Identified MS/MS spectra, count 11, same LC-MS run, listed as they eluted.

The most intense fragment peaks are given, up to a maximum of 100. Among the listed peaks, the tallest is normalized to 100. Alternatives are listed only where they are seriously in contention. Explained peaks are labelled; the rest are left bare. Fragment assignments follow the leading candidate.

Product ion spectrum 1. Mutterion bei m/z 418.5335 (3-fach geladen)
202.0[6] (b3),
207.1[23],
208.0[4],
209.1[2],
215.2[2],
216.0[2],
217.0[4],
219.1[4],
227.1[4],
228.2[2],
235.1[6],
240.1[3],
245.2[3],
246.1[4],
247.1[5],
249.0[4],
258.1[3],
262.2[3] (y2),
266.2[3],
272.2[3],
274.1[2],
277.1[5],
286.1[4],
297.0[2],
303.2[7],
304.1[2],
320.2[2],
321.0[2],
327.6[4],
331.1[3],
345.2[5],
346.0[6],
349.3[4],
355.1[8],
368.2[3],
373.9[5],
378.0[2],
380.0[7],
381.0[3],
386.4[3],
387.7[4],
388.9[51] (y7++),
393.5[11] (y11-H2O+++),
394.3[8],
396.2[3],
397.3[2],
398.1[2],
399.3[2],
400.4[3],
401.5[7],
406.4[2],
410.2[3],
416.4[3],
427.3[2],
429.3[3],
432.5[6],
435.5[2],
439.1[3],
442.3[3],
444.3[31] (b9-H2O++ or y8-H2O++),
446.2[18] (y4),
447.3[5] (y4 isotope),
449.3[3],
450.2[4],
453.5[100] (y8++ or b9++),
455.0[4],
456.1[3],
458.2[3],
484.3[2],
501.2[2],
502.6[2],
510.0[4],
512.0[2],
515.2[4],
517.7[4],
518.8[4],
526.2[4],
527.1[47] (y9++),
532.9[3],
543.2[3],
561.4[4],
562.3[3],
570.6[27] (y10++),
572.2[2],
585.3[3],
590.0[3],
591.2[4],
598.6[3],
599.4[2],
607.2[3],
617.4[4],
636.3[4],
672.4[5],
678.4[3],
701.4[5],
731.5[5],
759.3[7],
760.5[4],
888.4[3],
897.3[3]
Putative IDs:
1. GGSFESSRPSSR | 0.99
Mods: none | Monoisotopic mass: 1252.5796 Da | Explained intensity: 47% | Measured neutral mass: 1252.579 Da | Order not fixed by the main ion series: F4-E5, S6-R8, P9-S10, S11-R12

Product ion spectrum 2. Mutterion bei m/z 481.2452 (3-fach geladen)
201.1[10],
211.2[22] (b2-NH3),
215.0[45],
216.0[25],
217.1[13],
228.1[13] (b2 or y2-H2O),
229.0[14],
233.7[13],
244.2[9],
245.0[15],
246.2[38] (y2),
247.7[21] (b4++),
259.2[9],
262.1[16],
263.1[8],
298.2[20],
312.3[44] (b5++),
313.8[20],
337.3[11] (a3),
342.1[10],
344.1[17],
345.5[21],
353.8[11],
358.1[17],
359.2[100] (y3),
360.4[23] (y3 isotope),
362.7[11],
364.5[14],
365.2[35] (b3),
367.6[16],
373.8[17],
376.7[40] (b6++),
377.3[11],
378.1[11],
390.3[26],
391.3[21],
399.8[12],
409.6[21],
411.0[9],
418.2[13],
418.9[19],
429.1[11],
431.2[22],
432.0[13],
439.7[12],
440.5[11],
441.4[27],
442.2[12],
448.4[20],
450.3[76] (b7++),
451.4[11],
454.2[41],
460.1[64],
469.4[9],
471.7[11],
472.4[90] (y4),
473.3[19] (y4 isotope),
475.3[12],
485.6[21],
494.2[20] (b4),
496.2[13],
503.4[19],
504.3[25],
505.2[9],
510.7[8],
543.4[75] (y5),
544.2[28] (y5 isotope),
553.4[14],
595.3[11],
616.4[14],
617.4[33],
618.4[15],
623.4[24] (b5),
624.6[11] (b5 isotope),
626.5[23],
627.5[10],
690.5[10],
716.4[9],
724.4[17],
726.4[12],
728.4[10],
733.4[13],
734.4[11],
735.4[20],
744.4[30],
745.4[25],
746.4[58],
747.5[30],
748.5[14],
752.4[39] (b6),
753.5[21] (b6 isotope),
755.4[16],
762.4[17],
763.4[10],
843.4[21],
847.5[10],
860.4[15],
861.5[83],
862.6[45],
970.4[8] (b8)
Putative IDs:
1. ARHEEEM(+15.99)ALLAR | 0.99
Mods: oxidation on M7 | Monoisotopic mass: 1440.7143 Da | Explained intensity: 34% | Measured neutral mass: 1440.714 Da | Order not fixed by the main ion series: A1-H3, A11-R12

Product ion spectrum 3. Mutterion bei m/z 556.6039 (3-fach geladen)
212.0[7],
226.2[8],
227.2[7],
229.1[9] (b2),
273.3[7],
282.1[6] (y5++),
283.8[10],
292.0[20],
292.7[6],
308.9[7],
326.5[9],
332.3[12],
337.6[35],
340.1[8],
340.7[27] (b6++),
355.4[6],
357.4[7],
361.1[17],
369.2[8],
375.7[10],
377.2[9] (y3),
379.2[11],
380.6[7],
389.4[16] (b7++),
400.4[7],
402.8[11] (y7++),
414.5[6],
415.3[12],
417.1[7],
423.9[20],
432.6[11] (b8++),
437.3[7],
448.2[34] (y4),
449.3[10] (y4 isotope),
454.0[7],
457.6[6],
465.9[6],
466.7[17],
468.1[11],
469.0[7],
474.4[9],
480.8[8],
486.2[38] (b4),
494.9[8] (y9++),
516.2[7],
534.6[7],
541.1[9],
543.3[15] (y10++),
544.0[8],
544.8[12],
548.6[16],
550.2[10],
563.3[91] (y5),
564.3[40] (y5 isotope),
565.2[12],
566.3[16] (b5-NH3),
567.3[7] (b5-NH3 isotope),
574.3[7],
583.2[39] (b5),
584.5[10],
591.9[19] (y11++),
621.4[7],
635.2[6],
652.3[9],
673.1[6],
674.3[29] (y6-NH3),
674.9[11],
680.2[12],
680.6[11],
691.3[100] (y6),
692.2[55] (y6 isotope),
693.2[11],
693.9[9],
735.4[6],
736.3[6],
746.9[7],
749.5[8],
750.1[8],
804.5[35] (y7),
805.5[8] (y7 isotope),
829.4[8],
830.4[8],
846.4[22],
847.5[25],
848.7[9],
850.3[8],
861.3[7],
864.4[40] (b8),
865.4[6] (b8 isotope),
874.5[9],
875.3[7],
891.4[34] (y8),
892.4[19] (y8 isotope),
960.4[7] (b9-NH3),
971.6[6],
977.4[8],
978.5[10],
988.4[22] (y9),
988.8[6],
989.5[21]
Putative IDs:
1. NNKEPPPSIQDASDR | 0.99
Mods: none | Monoisotopic mass: 1666.7911 Da | Explained intensity: 52% | Measured neutral mass: 1666.790 Da | Order not fixed by the main ion series: K3-E4, S13-R15

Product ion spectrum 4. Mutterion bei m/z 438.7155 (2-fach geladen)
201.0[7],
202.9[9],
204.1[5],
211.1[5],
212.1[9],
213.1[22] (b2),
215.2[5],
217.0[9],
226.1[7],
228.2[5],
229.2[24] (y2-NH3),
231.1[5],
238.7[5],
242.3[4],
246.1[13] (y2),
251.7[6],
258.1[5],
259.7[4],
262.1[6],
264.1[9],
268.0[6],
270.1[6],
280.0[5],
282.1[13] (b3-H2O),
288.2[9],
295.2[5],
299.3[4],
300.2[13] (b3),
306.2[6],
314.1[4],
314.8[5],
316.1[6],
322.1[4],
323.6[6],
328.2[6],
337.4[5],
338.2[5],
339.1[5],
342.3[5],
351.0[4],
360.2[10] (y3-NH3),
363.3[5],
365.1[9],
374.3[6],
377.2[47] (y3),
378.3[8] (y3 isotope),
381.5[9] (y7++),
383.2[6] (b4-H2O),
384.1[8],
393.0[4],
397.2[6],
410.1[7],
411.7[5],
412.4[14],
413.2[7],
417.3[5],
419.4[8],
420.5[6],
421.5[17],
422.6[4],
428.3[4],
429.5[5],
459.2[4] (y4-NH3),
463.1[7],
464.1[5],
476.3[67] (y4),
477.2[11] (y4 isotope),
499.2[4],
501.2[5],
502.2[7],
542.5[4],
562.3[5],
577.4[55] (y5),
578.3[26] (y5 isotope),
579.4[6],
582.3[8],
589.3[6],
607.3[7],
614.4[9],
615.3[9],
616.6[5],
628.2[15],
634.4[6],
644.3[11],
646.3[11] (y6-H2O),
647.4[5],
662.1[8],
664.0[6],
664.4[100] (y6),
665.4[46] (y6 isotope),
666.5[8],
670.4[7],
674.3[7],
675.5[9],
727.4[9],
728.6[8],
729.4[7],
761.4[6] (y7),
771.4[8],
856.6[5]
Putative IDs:
1. DPSTVMAR | 0.99
Mods: none | Monoisotopic mass: 875.4171 Da | Explained intensity: 48% | Measured neutral mass: 875.416 Da | Order not fixed by the main ion series: A7-R8

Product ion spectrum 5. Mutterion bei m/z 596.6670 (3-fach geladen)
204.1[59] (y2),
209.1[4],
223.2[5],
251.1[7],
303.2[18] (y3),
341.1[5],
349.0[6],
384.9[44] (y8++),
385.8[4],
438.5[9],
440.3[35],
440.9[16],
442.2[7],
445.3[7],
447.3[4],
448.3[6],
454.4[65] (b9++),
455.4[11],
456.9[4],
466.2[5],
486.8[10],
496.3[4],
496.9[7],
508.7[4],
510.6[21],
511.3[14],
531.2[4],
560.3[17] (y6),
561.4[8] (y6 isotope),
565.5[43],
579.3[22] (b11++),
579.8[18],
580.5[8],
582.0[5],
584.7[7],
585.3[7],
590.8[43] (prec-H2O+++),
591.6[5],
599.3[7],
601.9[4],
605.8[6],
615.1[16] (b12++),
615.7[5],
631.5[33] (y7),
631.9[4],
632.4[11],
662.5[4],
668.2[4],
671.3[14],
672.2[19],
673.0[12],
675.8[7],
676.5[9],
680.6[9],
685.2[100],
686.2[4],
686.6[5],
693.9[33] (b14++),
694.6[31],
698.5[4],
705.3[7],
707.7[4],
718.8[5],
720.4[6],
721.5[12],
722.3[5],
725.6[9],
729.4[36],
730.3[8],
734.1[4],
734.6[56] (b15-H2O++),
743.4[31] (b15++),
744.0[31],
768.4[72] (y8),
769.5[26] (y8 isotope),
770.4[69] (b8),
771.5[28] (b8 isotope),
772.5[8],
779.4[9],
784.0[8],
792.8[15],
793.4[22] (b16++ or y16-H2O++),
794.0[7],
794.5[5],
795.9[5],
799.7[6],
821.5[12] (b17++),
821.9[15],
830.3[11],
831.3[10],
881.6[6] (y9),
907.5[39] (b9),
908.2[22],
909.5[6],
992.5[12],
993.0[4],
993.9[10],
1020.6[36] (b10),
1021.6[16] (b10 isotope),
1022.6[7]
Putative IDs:
1. ALRLSGGDHIHAGTVVGK | 0.99
Mods: none | Monoisotopic mass: 1786.9802 Da | Explained intensity: 48% | Protein: Ribulose bisphosphate carboxylase large chain (rbcL, O03042) | Measured neutral mass: 1786.979 Da | Order not fixed by the main ion series: A1-D8, G13-T14

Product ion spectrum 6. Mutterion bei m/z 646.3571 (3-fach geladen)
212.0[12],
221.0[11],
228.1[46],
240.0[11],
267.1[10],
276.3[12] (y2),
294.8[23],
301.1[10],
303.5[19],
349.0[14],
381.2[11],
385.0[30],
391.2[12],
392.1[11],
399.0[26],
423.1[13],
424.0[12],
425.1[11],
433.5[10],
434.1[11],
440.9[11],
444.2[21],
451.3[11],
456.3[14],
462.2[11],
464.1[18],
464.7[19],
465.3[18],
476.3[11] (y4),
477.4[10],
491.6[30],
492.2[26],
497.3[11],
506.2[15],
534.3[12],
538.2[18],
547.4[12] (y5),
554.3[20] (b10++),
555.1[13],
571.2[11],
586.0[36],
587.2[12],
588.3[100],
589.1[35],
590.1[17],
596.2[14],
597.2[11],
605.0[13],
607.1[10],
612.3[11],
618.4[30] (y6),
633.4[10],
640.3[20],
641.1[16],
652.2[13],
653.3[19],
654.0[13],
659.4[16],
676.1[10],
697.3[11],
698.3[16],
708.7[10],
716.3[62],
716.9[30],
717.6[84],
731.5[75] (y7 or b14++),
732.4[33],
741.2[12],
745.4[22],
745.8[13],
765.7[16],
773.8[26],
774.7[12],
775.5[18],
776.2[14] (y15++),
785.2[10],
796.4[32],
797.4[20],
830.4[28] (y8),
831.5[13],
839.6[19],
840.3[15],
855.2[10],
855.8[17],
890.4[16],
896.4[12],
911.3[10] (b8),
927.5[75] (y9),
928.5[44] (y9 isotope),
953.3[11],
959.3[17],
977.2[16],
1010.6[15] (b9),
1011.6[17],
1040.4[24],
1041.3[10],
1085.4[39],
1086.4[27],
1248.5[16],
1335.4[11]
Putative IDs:
1. KEEAKPVEVPVLAAAEEK | 0.99
Mods: none | Monoisotopic mass: 1936.0517 Da | Explained intensity: 17% | Protein: Plasma membrane-associated cation-binding protein 2 (PCAP2, Q9LU05) | Measured neutral mass: 1936.049 Da | Order not fixed by the main ion series: K1-E3, A4-E8, V11-L12, A15-E16, E17-K18

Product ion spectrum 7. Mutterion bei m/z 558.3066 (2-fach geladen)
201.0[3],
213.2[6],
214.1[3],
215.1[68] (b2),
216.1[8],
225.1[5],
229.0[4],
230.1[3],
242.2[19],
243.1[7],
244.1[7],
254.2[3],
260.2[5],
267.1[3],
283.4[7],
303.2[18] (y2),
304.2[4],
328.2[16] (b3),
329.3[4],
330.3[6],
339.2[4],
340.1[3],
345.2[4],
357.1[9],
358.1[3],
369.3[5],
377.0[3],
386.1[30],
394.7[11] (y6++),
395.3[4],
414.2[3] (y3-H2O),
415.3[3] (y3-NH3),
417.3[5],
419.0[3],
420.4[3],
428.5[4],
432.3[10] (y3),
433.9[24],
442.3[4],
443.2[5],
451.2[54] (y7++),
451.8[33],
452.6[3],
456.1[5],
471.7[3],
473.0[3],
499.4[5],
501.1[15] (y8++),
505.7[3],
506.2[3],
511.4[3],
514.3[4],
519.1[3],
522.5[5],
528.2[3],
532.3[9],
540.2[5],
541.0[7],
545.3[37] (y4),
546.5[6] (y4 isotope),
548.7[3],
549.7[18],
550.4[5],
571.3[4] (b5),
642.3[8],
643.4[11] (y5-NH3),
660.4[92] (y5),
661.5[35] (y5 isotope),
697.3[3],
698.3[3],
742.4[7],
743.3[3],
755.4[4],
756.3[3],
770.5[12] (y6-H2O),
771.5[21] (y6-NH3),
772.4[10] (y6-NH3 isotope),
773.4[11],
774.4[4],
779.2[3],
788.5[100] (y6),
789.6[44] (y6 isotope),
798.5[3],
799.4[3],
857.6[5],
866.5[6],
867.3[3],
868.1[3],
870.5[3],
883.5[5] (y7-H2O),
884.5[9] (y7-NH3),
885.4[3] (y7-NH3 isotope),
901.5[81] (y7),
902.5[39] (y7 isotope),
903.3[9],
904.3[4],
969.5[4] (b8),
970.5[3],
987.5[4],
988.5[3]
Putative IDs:
1. DVLQDLERK | 0.99
Mods: none | Monoisotopic mass: 1114.5982 Da | Explained intensity: 62% | Measured neutral mass: 1114.599 Da | Order not fixed by the main ion series: none

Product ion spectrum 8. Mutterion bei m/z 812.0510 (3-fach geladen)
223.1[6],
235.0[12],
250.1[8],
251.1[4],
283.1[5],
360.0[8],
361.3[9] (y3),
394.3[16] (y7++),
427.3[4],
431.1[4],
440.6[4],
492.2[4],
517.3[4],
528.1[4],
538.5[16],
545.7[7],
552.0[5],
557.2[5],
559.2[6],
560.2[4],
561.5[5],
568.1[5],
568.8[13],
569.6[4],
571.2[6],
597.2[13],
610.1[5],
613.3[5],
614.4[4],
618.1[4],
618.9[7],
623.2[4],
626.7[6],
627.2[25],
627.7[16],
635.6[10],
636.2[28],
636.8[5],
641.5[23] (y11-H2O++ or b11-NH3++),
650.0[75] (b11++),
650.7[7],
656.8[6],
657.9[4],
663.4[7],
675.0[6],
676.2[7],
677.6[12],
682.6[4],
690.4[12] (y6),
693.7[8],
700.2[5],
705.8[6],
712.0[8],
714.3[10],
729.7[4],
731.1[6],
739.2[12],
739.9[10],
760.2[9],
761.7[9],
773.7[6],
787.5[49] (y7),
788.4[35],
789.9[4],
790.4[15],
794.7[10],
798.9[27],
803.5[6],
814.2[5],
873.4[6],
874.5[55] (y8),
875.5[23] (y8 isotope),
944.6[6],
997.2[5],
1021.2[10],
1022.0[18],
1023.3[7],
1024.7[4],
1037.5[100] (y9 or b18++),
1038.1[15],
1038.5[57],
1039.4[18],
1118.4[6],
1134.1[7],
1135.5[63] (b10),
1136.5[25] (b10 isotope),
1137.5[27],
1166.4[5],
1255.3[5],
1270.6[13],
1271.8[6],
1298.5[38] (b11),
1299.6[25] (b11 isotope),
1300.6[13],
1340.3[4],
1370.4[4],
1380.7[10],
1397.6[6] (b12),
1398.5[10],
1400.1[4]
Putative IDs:
1. FAEREESGDNYVYSPSLETIK | 0.90
Mods: none | Monoisotopic mass: 2433.1336 Da | Explained intensity: 40% | Measured neutral mass: 2433.131 Da | Order not fixed by the main ion series: F1-N10, S16-E18, T19-K21

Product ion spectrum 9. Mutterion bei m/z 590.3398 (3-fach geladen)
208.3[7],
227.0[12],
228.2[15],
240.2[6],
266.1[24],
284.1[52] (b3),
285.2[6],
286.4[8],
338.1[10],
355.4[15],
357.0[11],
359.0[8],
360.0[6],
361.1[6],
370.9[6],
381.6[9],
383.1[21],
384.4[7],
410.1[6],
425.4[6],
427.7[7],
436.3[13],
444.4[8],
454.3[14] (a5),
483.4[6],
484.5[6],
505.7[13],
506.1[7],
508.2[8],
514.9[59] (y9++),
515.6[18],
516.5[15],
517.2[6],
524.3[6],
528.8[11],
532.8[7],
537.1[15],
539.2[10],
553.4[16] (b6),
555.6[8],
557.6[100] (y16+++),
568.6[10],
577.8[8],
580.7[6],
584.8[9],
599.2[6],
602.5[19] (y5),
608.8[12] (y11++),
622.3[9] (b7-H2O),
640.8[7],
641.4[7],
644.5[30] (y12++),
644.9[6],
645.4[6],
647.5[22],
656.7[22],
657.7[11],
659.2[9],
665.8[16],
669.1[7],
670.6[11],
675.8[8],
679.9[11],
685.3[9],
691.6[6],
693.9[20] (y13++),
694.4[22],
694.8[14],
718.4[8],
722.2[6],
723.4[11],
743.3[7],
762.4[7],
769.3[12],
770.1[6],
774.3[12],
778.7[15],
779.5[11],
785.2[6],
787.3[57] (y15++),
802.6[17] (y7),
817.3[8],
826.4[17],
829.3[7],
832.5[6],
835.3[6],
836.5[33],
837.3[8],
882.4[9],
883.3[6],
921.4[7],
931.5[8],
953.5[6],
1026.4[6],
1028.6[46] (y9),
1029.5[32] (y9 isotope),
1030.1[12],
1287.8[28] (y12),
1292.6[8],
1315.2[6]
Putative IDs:
1. VPSVVASTPETVKDVLK | 0.98
Mods: none | Monoisotopic mass: 1767.9982 Da | Explained intensity: 38% | Measured neutral mass: 1767.998 Da | Order not fixed by the main ion series: S7-T8, P9-E10, T11-V12, K13-K17

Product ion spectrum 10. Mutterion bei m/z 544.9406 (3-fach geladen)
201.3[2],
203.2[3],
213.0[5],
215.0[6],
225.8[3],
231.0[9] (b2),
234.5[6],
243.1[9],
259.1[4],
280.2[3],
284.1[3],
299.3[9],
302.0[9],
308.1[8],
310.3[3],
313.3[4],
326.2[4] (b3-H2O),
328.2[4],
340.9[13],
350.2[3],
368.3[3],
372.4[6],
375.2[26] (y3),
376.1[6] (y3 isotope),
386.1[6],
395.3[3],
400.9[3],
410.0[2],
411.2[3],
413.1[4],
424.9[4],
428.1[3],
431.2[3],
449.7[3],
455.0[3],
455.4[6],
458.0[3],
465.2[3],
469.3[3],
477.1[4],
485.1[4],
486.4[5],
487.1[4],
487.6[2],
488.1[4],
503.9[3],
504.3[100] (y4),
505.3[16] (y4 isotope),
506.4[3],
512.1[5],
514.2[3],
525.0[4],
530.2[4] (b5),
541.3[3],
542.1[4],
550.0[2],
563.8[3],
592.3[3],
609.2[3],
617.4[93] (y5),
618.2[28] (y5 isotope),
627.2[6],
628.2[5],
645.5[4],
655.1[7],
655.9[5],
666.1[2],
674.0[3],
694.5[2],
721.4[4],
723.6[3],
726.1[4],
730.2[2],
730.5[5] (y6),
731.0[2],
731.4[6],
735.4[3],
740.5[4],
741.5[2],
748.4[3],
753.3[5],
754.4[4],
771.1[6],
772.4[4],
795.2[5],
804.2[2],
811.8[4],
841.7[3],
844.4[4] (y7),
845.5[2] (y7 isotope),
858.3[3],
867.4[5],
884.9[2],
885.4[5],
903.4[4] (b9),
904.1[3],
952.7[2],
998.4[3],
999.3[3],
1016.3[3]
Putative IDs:
1. ETIEGDGSNLLESLR | 0.99
Mods: none | Monoisotopic mass: 1631.8002 Da | Explained intensity: 47% | Measured neutral mass: 1631.800 Da | Order not fixed by the main ion series: E1-T2, I3-G5, D6-S8, S13-R15

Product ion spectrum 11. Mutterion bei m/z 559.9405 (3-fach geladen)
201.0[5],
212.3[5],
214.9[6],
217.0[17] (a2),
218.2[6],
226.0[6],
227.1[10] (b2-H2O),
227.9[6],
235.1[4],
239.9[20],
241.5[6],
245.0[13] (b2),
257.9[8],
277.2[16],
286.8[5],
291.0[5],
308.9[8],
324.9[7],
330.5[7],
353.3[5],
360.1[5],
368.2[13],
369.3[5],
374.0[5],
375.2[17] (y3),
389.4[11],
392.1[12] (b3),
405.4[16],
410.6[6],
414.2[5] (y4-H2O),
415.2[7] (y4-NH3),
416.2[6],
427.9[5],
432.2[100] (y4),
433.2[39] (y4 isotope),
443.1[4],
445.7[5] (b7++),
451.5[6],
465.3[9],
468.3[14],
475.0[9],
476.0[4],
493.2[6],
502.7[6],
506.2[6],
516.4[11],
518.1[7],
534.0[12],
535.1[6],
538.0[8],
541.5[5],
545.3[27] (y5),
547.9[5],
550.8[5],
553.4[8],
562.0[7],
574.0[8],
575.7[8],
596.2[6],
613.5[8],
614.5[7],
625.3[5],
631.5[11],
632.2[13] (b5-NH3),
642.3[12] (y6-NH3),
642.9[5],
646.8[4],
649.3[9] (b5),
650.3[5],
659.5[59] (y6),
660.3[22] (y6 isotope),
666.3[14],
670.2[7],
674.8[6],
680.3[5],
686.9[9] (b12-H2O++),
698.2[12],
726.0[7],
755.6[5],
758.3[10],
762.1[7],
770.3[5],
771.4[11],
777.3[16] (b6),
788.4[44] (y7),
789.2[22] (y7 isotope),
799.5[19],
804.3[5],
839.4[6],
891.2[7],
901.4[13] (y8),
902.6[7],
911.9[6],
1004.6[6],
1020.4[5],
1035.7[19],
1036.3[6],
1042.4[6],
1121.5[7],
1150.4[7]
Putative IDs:
1. EDFEQQLENIGSIR | 0.99
Mods: none | Monoisotopic mass: 1676.8006 Da | Explained intensity: 44% | Measured neutral mass: 1676.800 Da | Order not fixed by the main ion series: E1-D2, E4-Q5, S12-R14

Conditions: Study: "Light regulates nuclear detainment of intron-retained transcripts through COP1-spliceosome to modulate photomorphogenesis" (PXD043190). Species of origin: Arabidopsis thaliana. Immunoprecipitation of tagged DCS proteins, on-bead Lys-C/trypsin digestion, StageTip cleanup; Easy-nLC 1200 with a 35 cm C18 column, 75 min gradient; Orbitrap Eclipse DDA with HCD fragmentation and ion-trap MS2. The sample: genotype: DCS6 overexpression (YFP tag); treatment: immunoprecipitation bait DCS6 (YFP tag). Enzymatic digestion was performed using trypsin. Fragmentation method: HCD. MS2 resolution: low (0.5 m/z tolerance).